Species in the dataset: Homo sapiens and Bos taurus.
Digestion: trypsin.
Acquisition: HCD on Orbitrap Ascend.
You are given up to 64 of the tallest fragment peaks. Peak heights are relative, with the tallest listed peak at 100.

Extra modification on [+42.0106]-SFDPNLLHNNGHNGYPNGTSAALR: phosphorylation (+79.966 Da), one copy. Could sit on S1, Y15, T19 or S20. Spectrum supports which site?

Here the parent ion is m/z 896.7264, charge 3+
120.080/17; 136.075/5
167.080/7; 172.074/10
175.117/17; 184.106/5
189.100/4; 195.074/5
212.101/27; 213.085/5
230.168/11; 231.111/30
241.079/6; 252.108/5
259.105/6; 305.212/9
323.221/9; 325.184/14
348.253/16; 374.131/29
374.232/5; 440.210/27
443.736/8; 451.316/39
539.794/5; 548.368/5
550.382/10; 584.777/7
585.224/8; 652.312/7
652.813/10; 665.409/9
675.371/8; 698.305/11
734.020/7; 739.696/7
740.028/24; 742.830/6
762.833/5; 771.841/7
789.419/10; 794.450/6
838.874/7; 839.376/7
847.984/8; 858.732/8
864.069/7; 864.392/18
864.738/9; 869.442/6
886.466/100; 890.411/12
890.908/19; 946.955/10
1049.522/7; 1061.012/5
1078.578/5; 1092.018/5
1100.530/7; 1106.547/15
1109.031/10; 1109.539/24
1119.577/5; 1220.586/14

It sits on S1: [+42.0106]-S[+79.9663]FDPNLLHNNGHNGYPNGTSAALR. The modification must be on S1, not on Y15, to fit y17^2 at 890.411, y11 at 1106.547 and y12 at 1220.586. Compatible with y9 at 886.466, y11 at 1106.547 and y12 at 1220.586: S1. Not compatible: T19. Agreement with y9 at 886.466, y11 at 1106.547 and y12 at 1220.586 is found for S1 but not for S20.

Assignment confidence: 99%
Assigned peaks:
imm F: 120.080
imm Y: 136.075
y1: 175.117
internal PN-CO: 184.106
internal PN: 212.101
internal DP: 213.085
internal HN: 252.108
b2-H3PO4: 259.105
internal PNL: 325.184
b3-H3PO4: 374.131
internal DPNL: 440.210
y9^2: 443.736
b5-H3PO4: 585.224
y7: 675.371
b6-H3PO4: 698.305
y21^3: 739.696
b13-H3PO4^2: 742.830
y8: 789.419
precursor-H3PO4^3: 864.069
y9-NH3: 869.442
y9: 886.466
y17^2: 890.411
y17^2 iso1: 890.908
y18^2: 946.955
y10: 1049.522
y21-NH3^2: 1100.530
y11: 1106.547
y21^2: 1109.031
y21^2 iso1: 1109.539
y12: 1220.586